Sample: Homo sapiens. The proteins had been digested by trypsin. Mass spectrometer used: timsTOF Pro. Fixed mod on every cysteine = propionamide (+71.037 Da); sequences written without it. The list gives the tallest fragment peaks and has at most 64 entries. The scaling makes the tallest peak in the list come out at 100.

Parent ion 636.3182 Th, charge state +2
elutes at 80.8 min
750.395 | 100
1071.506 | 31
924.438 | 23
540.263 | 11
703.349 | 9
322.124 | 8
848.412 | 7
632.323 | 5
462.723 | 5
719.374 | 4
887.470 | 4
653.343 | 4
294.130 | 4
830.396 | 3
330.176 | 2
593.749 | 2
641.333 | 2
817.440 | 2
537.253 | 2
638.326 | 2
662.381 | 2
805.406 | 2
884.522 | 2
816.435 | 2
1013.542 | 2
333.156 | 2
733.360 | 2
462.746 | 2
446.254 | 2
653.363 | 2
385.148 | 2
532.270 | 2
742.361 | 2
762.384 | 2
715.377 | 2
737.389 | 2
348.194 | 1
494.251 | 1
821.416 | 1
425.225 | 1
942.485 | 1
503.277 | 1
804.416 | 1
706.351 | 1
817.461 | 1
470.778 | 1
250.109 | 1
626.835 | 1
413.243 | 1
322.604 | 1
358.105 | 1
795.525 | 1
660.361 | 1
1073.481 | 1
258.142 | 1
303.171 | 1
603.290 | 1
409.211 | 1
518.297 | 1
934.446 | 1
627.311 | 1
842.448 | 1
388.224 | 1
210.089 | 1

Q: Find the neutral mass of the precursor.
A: Take the m/z, subtract 1.00728, multiply what remains by 2, and you get 1270.622 Da.

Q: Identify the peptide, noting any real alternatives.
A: SIFCPLMSFR
Confidence in the match: near certain
Alternative assignments: none found

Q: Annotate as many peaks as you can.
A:
330.176,b3-H2O
348.194,b3
409.211,y3
462.723,y7^2
540.263,y4
627.311,precursor-H2O^2
653.343,y5
733.360,y6-NH3
750.395,y6
924.438,y7
1071.506,y8